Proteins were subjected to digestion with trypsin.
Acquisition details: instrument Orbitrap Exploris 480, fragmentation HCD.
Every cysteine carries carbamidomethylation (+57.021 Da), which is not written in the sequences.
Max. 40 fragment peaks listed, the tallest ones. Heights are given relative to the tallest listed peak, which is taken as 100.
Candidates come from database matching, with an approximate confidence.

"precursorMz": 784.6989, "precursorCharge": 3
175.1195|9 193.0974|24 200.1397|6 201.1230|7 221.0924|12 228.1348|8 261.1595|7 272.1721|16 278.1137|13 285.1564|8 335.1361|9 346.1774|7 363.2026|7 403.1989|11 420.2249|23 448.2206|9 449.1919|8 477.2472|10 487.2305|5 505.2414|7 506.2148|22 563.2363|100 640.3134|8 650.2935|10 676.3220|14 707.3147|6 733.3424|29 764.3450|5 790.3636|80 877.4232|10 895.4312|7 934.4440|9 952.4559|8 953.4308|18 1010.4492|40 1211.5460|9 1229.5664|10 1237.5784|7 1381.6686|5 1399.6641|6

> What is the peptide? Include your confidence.
GYGGLGYGGLGYGGLGYGGLGGGCGR (prob. 99%)

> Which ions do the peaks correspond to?
* 175.1195 = y1
* 193.0974 = a2
* 221.0924 = b2
* 228.1348 = GGL internal
* 278.1137 = b3
* 285.1564 = GGLG internal
* 335.1361 = b4
* 420.2249 = a5
* 448.2206 = b5
* 449.1919 = y4
* 477.2472 = a6
* 487.2305 = b6-H2O
* 505.2414 = b6
* 506.2148 = y5
* 563.2363 = y6
* 650.2935 = b7-H2O
* 676.3220 = y7
* 707.3147 = b8-H2O
* 733.3424 = y8
* 764.3450 = b9-H2O
* 790.3636 = y9
* 877.4232 = b10-H2O
* 895.4312 = b10
* 934.4440 = b11-H2O
* 952.4559 = b11
* 953.4308 = y10
* 1010.4492 = y11
* 1211.5460 = b14-H2O
* 1229.5664 = b14
* 1237.5784 = y14
* 1381.6686 = b16-H2O
* 1399.6641 = b16

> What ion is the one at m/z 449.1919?
Ion y4 is the peak at m/z 449.1919: the last 4 residues (GCGR), charge 1+.

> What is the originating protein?
Chorion class B protein B.L1 (P05685), residues 11 to 36; the same sequence is also encoded elsewhere (other genes: 3).